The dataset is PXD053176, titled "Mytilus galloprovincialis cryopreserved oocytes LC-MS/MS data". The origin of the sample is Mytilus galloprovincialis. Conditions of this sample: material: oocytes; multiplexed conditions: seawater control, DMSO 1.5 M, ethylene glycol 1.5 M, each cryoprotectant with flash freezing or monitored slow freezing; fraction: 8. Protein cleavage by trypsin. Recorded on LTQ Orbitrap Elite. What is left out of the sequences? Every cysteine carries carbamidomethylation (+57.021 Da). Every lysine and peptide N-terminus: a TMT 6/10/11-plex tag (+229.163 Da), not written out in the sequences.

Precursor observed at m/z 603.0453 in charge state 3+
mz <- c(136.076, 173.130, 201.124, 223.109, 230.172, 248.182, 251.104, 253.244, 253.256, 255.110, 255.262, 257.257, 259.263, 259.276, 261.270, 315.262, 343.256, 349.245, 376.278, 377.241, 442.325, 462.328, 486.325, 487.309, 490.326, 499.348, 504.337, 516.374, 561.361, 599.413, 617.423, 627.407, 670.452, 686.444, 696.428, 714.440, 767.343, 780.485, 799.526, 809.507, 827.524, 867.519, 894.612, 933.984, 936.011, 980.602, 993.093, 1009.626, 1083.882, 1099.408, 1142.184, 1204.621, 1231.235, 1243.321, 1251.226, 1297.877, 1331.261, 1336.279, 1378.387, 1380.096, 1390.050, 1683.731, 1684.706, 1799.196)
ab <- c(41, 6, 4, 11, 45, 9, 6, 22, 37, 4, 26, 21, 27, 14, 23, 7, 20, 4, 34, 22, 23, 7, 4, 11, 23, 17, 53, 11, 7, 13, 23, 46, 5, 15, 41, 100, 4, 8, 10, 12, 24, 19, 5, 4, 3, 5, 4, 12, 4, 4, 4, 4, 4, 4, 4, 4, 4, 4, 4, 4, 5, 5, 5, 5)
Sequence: LVGQSIISYLQK - 0.99
Modified residues: only the fixed ones
Chemical formula: C78[13C]8H145N17[15N]2O22
Monoisotopic mass: 1806.1021 Da
Precursor mass error: +6.6 ppm
Share of listed intensity explained: 63%
Backbone bonds with an ion: 11 of 11
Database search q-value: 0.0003
Protein: Coatomer subunit alpha (MGAL_10B085042, A0A8B6EAM9)
Location: 622-633
Residues whose order the peaks leave open: none
Fragment matches: 376.28: y1; 504.34: y2; 617.42: y3; 780.49: y4; 867.52: y5; 980.60: y6; 343.26: b1; 442.33: b2; 499.35: b3; 627.41: b4; 714.44: b5; 827.52: b6; 486.33: y2-H2O; 487.31: y2-NH3; 599.41: y3-H2O; 696.43: b5-H2O; 809.51: b6-H2O; 1009.63: b8-H2O; 315.26: a1; 686.44: a5; 799.53: a6; 173.13: internal SI-CO; 201.12: internal SI; 223.11: internal SY-CO; 251.10: internal SY; 136.08: imm(Y); 230.17: whole tag